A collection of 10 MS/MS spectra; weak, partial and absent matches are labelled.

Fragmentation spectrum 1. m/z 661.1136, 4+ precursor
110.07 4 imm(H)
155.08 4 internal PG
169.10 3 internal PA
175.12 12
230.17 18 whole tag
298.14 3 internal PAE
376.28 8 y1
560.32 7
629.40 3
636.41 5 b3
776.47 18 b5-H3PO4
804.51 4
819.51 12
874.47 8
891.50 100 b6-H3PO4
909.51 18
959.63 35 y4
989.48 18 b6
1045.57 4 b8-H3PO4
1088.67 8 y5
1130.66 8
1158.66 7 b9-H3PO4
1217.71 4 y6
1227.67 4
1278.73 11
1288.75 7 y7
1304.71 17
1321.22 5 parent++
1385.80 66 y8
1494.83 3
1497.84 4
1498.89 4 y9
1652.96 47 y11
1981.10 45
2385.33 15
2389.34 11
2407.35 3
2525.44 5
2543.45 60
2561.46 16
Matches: {"(+229.16)-IHRAS(+79.97)DPGLPAEEPK(+229.16)EK(+229.16)": "highly likely"}
Molecular formula: C105[13C]12H193N27[15N]3O36P; Precursor error: +0.3 ppm; From protein: Multifunctional protein CAD (CAD, P27708); Organism: Homo sapiens

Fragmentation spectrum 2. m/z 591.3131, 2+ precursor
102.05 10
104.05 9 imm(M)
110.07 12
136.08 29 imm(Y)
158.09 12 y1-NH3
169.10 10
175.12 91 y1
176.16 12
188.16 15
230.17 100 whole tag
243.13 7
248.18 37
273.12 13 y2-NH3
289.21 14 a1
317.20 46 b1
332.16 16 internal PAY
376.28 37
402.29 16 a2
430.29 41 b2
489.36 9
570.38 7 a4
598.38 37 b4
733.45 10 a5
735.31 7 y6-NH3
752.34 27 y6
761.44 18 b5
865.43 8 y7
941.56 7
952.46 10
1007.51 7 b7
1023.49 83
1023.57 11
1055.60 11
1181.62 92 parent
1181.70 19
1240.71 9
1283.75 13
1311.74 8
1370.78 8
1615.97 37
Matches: {"(+229.16)-SLPAYMDR": "almost certain"}
Molecular formula: C49[13C]4H85N12[15N]O15S; Precursor error: +0.3 ppm; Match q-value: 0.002; From protein: Cytochrome c oxidase subunit 4 isoform 1, mitochondrial (COX4I1, P13073); Organism: Homo sapiens

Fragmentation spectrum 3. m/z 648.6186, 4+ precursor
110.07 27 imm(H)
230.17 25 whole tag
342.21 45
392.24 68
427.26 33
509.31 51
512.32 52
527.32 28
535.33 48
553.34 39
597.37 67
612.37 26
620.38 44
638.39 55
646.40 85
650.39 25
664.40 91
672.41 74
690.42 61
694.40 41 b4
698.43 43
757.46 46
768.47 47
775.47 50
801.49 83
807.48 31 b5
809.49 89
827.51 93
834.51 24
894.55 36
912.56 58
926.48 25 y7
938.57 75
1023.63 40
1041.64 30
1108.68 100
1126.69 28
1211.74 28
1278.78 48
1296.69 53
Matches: {"(+229.16)-TLSYLLPAIVHIN(+0.98)HQPFLER": "about even", "(+229.16)-LFHSHSNTSRPGAAGPGK(+229.16)RR": "less likely"}
The fragments do not clearly separate these candidates.

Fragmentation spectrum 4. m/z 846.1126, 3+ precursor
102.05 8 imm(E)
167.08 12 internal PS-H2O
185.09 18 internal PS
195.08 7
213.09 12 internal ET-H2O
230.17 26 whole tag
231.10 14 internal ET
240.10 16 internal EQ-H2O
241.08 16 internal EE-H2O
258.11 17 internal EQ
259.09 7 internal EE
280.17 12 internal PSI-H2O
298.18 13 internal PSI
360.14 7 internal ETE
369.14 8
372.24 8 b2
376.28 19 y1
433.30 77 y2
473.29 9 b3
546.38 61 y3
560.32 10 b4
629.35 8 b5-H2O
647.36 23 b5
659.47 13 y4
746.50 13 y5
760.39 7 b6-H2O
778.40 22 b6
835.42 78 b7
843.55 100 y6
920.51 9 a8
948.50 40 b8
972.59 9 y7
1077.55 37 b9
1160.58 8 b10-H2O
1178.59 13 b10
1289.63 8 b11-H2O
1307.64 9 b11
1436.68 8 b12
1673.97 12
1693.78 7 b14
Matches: {"(+229.16)-AATSSMGLETEEQEPSIIGK(+229.16)": "almost certain"}
Molecular formula: C102[13C]8H184N24[15N]2O39S; Precursor error: +0.6 ppm; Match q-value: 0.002; From protein: Protein-glutamine gamma-glutamyltransferase E (TGM3, Q08188); Organism: Homo sapiens

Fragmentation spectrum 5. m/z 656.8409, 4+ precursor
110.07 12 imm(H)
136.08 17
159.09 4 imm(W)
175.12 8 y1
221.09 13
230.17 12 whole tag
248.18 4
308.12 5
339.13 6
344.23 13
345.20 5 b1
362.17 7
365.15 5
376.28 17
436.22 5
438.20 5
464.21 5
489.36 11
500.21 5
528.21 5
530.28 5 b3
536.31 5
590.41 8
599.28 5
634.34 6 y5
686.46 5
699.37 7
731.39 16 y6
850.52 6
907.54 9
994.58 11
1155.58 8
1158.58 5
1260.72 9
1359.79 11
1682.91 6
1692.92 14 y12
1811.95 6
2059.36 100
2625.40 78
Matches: {"(+229.16)-N(+0.98)GQWSEPPK(+229.16)C(+57.02)LHPC(+57.02)VISR": "more likely than not"}

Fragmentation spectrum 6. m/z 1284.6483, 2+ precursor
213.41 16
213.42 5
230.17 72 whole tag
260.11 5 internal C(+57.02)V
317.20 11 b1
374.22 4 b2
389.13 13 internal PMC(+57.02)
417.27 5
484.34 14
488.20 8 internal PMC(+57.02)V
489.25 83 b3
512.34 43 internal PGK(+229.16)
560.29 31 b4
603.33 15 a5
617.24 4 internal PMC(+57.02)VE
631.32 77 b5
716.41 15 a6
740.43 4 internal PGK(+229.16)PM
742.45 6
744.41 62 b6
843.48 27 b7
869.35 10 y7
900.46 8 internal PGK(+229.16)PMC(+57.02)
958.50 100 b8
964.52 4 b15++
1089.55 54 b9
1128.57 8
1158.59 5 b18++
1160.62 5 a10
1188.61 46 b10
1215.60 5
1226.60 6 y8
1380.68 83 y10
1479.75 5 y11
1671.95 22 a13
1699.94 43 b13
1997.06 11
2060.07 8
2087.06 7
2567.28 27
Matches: {"(+229.16)-SGDAAIVDMVPGK(+229.16)PMC(+57.02)VESF": "almost certain"}
Molecular formula: C106[13C]8H184N24[15N]2O34S3; Precursor error: -0.7 ppm; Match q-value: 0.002

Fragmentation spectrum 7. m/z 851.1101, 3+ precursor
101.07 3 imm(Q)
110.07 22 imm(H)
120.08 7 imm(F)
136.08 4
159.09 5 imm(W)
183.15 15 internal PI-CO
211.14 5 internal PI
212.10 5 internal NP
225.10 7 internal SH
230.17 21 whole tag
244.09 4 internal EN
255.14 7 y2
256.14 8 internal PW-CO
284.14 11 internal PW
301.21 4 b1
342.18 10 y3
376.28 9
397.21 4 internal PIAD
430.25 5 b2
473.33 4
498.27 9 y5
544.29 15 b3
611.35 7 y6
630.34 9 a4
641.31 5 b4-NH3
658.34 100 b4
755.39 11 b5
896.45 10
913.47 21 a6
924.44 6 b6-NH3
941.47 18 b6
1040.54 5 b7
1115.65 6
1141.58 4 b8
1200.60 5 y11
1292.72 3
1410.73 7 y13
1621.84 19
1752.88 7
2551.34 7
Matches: {"(+229.16)-AENNPWVTPIADQFQLGVSHV": "almost certain"}
Molecular formula: C113[13C]4H176N29[15N]O34; Precursor error: +0.6 ppm; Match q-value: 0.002; From protein: Ras suppressor protein 1 (RSU1, Q15404); Organism: Homo sapiens

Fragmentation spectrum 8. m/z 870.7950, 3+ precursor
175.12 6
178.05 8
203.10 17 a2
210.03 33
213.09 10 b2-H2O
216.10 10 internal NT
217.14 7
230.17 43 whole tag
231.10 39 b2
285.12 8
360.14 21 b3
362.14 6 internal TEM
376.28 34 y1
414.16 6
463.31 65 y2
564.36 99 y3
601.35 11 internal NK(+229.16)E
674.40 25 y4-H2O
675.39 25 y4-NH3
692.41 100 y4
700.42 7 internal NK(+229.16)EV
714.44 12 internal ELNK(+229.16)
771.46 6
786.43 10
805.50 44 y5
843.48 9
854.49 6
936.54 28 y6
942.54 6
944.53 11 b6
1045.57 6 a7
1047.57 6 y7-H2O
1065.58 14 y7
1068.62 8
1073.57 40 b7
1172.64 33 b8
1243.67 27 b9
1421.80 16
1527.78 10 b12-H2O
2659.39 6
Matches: {"TEELNK(+229.16)EVASNTEMIQTSK(+229.16)": "almost certain"}
Molecular formula: C104[13C]8H190N26[15N]2O40S; Precursor error: +0.3 ppm; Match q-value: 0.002; From protein: Keratin, type I cytoskeletal 15 (KRT15, P19012); Organism: Homo sapiens

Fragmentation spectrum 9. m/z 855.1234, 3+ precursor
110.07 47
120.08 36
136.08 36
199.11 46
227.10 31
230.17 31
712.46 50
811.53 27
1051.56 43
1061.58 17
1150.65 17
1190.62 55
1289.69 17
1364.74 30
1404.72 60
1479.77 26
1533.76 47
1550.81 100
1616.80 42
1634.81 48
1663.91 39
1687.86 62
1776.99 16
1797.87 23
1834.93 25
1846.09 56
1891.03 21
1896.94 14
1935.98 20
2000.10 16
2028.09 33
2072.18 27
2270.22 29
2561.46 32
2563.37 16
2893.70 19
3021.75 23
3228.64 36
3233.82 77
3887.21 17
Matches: unidentified

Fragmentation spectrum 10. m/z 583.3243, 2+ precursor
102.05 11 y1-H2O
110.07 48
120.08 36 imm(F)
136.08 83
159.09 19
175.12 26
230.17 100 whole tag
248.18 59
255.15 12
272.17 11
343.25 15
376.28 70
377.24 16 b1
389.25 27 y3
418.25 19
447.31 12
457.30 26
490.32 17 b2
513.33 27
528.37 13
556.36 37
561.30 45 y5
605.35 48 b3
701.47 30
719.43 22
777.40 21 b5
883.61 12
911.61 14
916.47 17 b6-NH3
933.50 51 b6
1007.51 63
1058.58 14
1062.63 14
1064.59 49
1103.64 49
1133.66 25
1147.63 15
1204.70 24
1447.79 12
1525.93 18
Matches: {"(+229.16)-FLDGDRLT": "almost certain"}
Molecular formula: C49[13C]4H85N12[15N]O16; Precursor error: -0.1 ppm; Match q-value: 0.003; From protein: Chloride intracellular channel protein 3 (CLIC3, O95833); Organism: Homo sapiens

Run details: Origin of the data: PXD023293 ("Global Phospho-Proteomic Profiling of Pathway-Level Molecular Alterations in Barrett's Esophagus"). Biological source: Homo sapiens. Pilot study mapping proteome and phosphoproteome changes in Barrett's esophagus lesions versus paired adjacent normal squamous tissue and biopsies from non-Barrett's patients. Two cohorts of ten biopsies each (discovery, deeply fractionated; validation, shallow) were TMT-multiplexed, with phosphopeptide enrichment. Digested with trypsin. Spectra were acquired on Q Exactive HF-X. Fragment peaks have been charge-reduced to 1+ wherever their charge could be determined.